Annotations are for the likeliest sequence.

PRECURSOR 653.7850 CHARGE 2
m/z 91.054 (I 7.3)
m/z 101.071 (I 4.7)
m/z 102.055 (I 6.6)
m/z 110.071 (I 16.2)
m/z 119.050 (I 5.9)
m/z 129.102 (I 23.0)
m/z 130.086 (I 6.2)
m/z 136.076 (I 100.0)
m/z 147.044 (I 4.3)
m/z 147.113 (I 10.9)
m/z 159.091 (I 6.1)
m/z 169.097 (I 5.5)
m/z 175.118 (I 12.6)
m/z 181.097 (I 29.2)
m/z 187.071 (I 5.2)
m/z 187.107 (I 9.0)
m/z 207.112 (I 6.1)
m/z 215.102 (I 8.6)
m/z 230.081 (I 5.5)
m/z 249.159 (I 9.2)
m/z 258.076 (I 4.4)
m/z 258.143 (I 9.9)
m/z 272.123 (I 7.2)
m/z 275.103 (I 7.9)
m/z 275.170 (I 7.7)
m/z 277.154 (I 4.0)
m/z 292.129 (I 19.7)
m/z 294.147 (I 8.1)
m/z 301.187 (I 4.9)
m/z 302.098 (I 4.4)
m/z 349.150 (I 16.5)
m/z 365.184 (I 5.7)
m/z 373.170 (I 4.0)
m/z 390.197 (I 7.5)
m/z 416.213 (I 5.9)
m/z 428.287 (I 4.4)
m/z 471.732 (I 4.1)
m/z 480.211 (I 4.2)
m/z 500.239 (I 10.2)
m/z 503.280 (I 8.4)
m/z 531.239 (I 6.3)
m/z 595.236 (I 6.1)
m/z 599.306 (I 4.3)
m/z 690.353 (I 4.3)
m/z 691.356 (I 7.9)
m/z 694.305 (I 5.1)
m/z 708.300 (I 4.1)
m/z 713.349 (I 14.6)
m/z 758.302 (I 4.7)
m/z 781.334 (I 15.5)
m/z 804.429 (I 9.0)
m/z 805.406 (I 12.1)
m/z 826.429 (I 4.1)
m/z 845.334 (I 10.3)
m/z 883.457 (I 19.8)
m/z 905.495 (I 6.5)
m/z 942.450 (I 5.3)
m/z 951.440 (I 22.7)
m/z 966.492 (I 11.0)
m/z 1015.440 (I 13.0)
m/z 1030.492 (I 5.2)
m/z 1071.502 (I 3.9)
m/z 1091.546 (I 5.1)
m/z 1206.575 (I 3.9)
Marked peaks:
ion	m/z
y1 +K	147.113
y2 +M[Oxidation]	294.147
y3 +A	365.184
y4 +D	480.211
y5 +D	595.236
y6 +Y	758.302
y7 +S	845.334
y9 +GI	1015.440
b2 +YQ	292.129
b3 +G	349.150
y1-H2O	129.102
y1-NH3	130.086
y3-CH4SO	301.187
y4-CH4SO	416.213
y5-CH4SO	531.239
y6-CH4SO	694.305
y7-CH4SO	781.334
y9-CH4SO	951.440
b2-NH3	275.103
internal-GIS	258.143
internal-DDA	302.098
imm(Q)	101.071
imm(Y)	136.076
First choice: YQGISYDDAM[Oxidation]K - 0.99
Formula: C56H83N13O21S | Monoisotopic mass: 1305.5547 Da | Error: +0.6 ppm | Share of listed intensity explained: 50% | Bonds covered: 9 of 10 | From protein: Alanine--glyoxylate aminotransferase 2, mitochondrial (MEDL_64462, A0A8S3VH07) | Protein positions: 42-52 | Protein's organism: Mytilus edulis | Order not fixed by the main ion series: Y1-Q2

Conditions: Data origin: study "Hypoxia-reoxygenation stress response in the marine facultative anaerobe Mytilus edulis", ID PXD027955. Organism(s): Mytilus edulis. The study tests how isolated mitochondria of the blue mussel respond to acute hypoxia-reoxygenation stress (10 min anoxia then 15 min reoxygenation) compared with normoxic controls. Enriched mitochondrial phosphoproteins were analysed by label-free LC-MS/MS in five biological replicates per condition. Proteins were subjected to digestion with trypsin. MS instrument: Q Exactive.